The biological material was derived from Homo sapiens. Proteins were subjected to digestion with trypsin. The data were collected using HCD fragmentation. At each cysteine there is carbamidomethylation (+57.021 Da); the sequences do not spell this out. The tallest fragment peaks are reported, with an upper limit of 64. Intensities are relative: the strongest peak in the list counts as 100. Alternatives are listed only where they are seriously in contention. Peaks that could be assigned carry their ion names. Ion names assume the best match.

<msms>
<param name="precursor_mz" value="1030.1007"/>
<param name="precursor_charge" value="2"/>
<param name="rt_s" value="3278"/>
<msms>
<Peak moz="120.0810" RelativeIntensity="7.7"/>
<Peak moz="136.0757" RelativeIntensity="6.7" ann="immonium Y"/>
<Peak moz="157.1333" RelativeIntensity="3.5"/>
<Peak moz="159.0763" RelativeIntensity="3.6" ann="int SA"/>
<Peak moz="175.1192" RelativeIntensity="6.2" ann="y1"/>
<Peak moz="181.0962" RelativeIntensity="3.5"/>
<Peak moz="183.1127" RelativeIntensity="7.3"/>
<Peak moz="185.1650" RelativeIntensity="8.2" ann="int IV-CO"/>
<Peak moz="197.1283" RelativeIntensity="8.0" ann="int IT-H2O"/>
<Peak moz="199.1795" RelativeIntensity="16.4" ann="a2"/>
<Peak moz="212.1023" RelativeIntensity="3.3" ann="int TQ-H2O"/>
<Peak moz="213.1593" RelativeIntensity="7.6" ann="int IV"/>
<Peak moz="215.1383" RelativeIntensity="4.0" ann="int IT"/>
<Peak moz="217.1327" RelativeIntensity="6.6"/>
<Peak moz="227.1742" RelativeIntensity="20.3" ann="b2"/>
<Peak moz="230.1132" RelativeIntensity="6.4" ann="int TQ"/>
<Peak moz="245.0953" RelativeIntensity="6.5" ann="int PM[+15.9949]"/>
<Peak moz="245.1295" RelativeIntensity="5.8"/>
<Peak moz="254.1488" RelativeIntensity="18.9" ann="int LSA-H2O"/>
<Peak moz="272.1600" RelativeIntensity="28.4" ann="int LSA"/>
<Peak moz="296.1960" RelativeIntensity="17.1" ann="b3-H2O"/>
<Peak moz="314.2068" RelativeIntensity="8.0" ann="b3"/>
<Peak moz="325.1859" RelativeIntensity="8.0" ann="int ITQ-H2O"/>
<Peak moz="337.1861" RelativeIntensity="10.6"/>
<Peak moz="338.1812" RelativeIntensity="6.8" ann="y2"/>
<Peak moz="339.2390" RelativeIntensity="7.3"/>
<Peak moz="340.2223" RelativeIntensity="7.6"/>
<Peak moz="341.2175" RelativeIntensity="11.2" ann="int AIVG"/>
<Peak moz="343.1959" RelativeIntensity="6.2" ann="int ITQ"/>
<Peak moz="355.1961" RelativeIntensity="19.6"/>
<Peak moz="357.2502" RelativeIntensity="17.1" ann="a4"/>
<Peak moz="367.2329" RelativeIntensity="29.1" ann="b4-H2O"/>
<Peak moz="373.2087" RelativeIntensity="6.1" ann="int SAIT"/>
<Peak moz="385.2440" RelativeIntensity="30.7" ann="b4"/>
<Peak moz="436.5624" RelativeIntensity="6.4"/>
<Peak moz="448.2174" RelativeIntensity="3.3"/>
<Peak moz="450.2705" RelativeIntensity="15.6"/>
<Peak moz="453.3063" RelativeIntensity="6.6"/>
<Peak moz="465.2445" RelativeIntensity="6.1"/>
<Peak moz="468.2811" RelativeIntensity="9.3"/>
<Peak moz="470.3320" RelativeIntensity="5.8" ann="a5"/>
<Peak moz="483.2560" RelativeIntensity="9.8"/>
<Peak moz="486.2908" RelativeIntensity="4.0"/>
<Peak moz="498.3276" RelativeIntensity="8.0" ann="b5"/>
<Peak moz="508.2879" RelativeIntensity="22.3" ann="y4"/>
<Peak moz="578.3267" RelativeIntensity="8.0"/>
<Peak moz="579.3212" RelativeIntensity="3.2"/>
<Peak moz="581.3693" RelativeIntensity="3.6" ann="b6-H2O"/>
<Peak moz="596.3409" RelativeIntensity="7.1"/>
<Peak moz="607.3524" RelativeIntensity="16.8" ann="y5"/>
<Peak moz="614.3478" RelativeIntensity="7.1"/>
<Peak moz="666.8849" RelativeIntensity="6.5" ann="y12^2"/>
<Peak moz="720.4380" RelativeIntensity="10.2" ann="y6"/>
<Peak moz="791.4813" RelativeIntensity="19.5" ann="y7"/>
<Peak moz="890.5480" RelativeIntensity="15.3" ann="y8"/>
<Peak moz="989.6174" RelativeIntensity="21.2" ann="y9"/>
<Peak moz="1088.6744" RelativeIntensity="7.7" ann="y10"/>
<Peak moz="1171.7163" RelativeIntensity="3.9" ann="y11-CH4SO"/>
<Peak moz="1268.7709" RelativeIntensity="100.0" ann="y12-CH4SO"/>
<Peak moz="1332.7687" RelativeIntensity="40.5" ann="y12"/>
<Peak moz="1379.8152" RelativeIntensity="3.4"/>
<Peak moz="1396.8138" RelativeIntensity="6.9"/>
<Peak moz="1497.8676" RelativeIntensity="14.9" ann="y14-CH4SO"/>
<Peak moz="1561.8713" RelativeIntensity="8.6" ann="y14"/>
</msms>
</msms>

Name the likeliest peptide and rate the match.
ILSAITQPM[+15.9949]VVVAIVGLYR, confident